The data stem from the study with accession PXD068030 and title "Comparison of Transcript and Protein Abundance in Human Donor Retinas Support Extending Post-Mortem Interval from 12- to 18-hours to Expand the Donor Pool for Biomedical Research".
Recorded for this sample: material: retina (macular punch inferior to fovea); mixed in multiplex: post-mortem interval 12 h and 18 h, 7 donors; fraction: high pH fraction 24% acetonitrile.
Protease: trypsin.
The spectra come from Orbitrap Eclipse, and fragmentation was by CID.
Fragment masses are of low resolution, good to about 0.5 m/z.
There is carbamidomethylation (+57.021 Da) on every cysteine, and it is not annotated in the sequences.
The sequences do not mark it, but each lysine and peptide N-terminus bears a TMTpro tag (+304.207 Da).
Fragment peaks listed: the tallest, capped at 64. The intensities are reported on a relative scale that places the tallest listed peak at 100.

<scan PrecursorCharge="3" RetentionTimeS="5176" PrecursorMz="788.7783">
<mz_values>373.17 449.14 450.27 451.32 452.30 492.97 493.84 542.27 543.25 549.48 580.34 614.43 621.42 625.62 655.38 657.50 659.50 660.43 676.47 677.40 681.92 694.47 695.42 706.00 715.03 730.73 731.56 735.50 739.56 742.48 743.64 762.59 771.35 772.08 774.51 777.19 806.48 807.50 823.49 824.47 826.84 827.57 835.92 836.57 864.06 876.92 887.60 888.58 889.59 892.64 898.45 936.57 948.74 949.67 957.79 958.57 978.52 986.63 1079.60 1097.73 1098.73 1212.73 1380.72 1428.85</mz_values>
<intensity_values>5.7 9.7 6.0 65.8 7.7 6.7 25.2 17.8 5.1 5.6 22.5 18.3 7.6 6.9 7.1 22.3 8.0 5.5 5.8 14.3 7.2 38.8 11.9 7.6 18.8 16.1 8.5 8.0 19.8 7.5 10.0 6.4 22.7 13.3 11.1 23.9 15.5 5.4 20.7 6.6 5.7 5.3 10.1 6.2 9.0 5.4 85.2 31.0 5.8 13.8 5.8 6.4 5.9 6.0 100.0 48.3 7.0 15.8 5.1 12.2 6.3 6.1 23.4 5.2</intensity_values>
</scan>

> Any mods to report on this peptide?
Modifications to report: none.

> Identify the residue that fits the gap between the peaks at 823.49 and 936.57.
With a residue mass of 113.08, leucine or isoleucine (L/I) matches the gap of 113.08.

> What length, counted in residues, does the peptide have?
Residue count: 15.

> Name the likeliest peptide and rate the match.
QLLDLPLDTDLENEK [secure]

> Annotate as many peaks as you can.
451.32 y1 +K | 580.34 y2 +E | 694.47 y3 +N | 823.49 y4 +E | 936.57 y5 +L | 1380.72 y9 | 739.56 y10^2+ +P | 659.50 b3 +QLL | 774.51 b4 +D | 887.60 b5 +L | 1097.73 b7 +PL | 549.48 b7^2+ | 1212.73 b8 +D | 657.50 b9^2+ +T | 1428.85 b10 +D | 715.03 b10^2+ | 771.35 b11^2+ +L | 835.92 b12^2+ +E | 957.79 b14^2+ +NE | 676.47 y3-18 | 677.40 y3-17 | 806.48 y4-17 | 681.92 y9-18^2+ | 706.00 b10-18^2+ | 762.59 b11-18^2+ | 452.30 y1 M+1 | 695.42 y3 M+1 | 807.50 y4-17 M+1 | 824.47 y4 M+1 | 888.58 b5 M+1 | 1098.73 b7 M+1

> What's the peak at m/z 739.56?
m/z 739.56 represents y10^2+, namely the last 10 residues (PLDTDLENEK), charge 2+.